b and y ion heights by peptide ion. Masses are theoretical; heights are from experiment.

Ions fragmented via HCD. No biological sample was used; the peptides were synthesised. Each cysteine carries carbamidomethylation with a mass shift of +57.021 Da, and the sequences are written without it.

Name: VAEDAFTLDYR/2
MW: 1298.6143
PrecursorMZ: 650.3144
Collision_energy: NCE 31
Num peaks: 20
171.11 67 b2
175.12 8 y1
300.16 9 b3
338.18 100 y2
407.71 2 y6(2+)
415.18 11 b4
453.21 18 y3
486.22 5 b5
565.26 1 y9(2+)
566.29 21 y4
600.78 1 y10(2+)
633.29 1 b6
667.34 63 y5
734.34 1 b7
814.41 69 y6
847.42 1 b8
885.45 43 y7
1000.47 53 y8
1129.52 51 y9
1200.55 27 y10

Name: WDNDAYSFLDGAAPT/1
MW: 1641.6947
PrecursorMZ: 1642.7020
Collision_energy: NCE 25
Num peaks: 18
217.12 3 y2
288.16 1 y3
531.18 1 b4
602.22 3 b5
644.33 7 y7
765.28 6 b6
791.39 4 y8
852.32 3 b7
878.43 8 y9
999.38 9 b8
1041.49 4 y10
1112.47 15 b9
1227.50 25 b10
1284.52 7 b11
1341.60 1 y13
1355.55 44 b12
1426.59 100 b13
1523.64 2 b14

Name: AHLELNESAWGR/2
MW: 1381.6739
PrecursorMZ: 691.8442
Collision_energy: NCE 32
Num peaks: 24
175.12 4 y1
209.10 100 b2
232.14 5 y2
322.19 33 b3
418.22 3 y3
451.23 13 b4
489.26 3 y4
564.31 4 b5
576.28 12 b10(2+)
576.29 12 y5
604.79 1 b11(2+)
656.33 19 y11(2+)
678.36 2 b6
705.33 7 y6
807.40 2 b7
819.37 22 y7
894.43 1 b8
932.46 29 y8
965.47 1 b9
1061.50 53 y9
1151.55 1 b10
1174.59 78 y10
1208.57 1 b11
1311.64 1 y11

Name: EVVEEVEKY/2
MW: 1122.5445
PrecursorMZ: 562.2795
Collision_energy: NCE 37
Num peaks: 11
182.08 13 y1
229.12 100 b2
310.18 87 y2
328.19 5 b3
439.22 44 y3
457.23 15 b4
538.29 17 y4
586.27 7 b5
667.33 25 y5
796.37 34 y6
895.44 24 y7

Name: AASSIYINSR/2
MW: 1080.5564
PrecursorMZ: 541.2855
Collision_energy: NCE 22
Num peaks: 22
143.08 17 b2
175.12 1 y1
230.11 9 b3
262.15 3 y2
317.15 7 b4
326.67 1 y5(2+)
376.19 14 y3
383.22 5 y6(2+)
426.73 2 y7(2+)
430.23 13 b5
470.25 19 y8(2+)
489.28 25 y4
505.77 3 y9(2+)
593.29 4 b6
652.34 100 y5
706.38 1 b7
765.43 19 y6
820.42 1 b8
852.46 15 y7
907.45 1 b9
939.49 22 y8
1010.53 1 y9

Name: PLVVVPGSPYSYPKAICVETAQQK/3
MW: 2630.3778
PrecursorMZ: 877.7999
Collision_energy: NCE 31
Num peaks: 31
147.11 2 y1
211.14 83 b2
275.17 6 y2
310.21 96 b3
403.23 5 y3
409.28 85 b4
474.27 6 y4
508.35 22 b5
575.31 10 y5
605.40 1 b6
686.87 3 y12(2+)
704.36 5 y6
749.46 1 b8
768.40 2 y13(2+)
803.43 4 y7
811.91 1 y14(2+)
941.97 14 y16(2+)
963.46 9 y8
985.49 5 y17(2+)
1014.00 4 y18(2+)
1062.53 100 y19(2+)
1076.54 6 y9
1112.06 17 y20(2+)
1147.58 6 y10
1161.59 11 y21(2+)
1211.13 6 y22(2+)
1275.67 2 y11
1372.73 22 y12
1535.79 3 y13
1622.82 2 y14
1882.94 1 y16

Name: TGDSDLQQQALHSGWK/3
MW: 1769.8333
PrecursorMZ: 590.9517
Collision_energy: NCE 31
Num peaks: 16
147.11 68 y1
159.08 100 b2
274.10 54 b3
307.66 14 y5(2+)
361.14 12 b4
390.21 22 y3
477.25 49 y4
614.30 55 y5
648.35 35 y11(2+)
705.86 35 y12(2+)
727.39 32 y6
749.38 75 y13(2+)
798.43 79 y7
806.89 71 y14(2+)
835.40 85 y15(2+)
926.48 30 y8

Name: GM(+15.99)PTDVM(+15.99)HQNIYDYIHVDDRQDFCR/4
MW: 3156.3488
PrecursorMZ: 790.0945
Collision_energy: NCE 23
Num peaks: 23
205.06 19 b2
441.21 2 y6(2+)
482.22 2 y3
498.72 6 y7(2+)
672.31 3 y15(3+)
674.30 4 y10(2+)
721.32 1 b18(3+)
730.84 2 y11(2+)
798.69 1 y18(3+)
812.37 3 y12(2+)
847.71 1 y19(3+)
869.88 3 y13(2+)
880.73 4 y20(3+)
881.40 4 y6
919.07 4 y21(3+)
951.42 9 y14(2+)
952.75 2 y22(3+)
985.10 100 y23(3+)
1007.96 2 y15(2+)
1064.98 2 y16(2+)
1081.47 1 b18(2+)
1129.01 2 y17(2+)
1197.54 1 y18(2+)